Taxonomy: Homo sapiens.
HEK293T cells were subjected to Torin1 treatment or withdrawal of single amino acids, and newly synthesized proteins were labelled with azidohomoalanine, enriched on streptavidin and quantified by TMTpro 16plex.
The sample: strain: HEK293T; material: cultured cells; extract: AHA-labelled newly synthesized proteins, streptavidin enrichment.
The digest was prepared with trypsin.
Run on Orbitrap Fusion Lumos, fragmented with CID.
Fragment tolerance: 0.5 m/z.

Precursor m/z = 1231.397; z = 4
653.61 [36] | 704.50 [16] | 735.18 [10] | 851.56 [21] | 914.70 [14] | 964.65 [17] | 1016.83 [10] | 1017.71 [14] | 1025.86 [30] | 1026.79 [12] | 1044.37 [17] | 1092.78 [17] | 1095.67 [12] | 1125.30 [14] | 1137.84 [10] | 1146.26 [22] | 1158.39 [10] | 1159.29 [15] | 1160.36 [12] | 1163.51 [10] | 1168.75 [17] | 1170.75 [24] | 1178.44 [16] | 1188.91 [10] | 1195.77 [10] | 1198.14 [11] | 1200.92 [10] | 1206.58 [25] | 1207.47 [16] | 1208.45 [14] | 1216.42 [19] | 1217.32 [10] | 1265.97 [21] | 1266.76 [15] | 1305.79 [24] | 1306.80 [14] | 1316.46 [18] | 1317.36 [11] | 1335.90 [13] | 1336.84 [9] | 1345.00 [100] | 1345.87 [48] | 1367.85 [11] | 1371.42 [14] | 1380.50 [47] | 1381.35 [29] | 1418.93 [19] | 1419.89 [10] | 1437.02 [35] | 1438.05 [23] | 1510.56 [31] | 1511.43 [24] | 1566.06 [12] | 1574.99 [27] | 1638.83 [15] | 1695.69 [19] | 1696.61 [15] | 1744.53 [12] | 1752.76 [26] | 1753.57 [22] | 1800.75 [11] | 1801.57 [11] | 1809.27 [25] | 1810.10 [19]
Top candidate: [+304.2071]-TNIAFLQNVLNNQQFLAGTVDTQFIDENPELFQLRPAQN[+0.9840]R
Chance of being right: 25%
Runners-up: [+304.2071]-TNIAFLQNVLNNQQFLAGTVDTQFIDENPELFQ[+0.9840]LRPAQNR [20%]; [+304.2071]-TNIAFLQNVLNNQQFLAGTVDTQFIDENPELFQLRPAQ[+0.9840]NR [20%]; [+304.2071]-TNIAFLQNVLNNQQFLAGTVDTQFIDEN[+0.9840]PELFQLRPAQNR [15%]; anything else [20%]
Fragment annotation, taking the likeliest candidate: 1345.00 y23++, 1380.50 y24++, 653.61 b9++, 1437.02 y25++, 1510.56 y26++, 1025.86 b15++, 1574.99 y27++, 1752.76 y30++, 1206.58 b8, 1305.79 b9, 851.56 b5, 1418.93 b10, 964.65 b6, 1092.78 b7, 704.50 b4, 1207.47 b8 iso1, 1159.29 y19++, 1638.83 y28++, 914.70 y15++, 1306.80 b9 iso1, 1419.89 b10 iso1